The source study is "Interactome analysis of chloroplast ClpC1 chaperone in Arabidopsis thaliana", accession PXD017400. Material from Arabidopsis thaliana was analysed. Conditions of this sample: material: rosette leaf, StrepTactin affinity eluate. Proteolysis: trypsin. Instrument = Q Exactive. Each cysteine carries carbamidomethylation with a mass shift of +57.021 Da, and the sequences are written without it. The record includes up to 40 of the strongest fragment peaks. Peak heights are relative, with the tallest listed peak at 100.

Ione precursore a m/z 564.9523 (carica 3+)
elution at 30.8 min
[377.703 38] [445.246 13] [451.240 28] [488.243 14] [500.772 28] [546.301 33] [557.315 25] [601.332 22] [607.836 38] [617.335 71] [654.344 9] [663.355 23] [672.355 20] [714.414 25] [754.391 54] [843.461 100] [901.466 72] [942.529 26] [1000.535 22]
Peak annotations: y5 445.246, y6 +T 546.301, y7 +A 617.335, y8 +H 754.391, y8(2+) 377.703, y9 +F 901.466, y9(2+) 451.240, y10 +V 1000.535, y10(2+) 500.772, y11(2+) +L 557.315, y12(2+) +T 607.836, y13(2+) +E 672.355, y13-H2O(2+) 663.355
Call: EGYETLVFHATGVGGR
Estimated probability: 0.99
Theoretical neutral mass: 1691.8267 Da
Mass error: +4.9 ppm
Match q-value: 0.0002